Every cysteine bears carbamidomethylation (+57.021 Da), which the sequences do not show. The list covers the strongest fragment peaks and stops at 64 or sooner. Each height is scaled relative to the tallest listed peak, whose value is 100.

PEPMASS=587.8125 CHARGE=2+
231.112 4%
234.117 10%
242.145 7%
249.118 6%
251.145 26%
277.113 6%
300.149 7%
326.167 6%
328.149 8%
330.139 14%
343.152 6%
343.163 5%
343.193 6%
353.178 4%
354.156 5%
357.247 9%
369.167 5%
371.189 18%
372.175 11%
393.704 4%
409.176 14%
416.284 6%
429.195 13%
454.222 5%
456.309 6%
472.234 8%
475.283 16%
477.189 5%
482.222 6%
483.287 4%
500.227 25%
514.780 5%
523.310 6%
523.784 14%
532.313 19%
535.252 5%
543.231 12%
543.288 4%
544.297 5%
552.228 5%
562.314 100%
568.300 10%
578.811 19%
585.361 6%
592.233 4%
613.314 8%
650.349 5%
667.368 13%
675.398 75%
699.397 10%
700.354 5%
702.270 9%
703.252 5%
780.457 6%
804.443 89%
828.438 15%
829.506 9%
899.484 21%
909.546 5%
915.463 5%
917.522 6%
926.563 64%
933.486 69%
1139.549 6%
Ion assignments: 242.145: b3 | 343.193: a4 | 353.178: b4-H2O | 371.189: b4 | 372.175: internal LEE | 429.195: internal GLEE | 472.234: a5 | 475.283: y5 | 482.222: b5-H2O | 500.227: b5 | 514.780: y10-H2O^2+ | 523.784: y10^2+ | 543.288: y11-H2O^2+ | 544.297: y6-H2O | 562.314: y6 | 578.811: precursor-H2O^2+ | 613.314: b6 | 675.398: y7 | 700.354: b7 | 804.443: y8 | 915.463: y9-H2O | 933.486: y9
Ranked matches:
- AGLEEISGGTLK (confidence 0.99)
Backbone bonds with an ion: 6 of 11
Order not fixed by the main ion series: A1-G2, G8-K12

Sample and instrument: enzyme=trypsin.